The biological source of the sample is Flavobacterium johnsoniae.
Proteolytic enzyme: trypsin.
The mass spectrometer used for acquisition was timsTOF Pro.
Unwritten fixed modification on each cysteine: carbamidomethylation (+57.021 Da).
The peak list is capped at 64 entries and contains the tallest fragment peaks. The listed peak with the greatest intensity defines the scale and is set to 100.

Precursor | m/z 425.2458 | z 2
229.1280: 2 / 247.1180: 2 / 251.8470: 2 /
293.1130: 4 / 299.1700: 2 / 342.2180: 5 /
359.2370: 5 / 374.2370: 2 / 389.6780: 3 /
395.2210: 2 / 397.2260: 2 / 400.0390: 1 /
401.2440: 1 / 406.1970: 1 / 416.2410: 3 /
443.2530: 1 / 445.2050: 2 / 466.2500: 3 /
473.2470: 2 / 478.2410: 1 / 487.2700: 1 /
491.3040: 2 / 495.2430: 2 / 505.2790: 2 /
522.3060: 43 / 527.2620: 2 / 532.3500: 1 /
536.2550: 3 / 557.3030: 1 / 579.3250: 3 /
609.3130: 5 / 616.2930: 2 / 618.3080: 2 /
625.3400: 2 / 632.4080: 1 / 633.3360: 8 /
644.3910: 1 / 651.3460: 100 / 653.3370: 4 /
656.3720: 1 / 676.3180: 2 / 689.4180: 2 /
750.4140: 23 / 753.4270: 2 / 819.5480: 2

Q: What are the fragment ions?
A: 359.2370 y(3), 522.3060 y(4), 651.3460 y(5), 750.4140 y(6), 229.1280 y(2)-NH3, 342.2180 y(3)-NH3, 505.2790 y(4)-NH3, 633.3360 y(5)-H2O, 473.2470 b(4)-H2O, 416.2410 p-H2O++, 293.1130 int(EY), 406.1970 int(EYL)

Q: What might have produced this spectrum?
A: VVEYLAR (confident, 99%)

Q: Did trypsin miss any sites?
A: None were missed.

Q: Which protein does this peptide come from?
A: Glycine--tRNA ligase (glyQS, A0A1M5RV21), residues 144 to 150.

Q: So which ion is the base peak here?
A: It is y(5) at m/z 651.3460: the last 5 residues (EYLAR), charge 1+.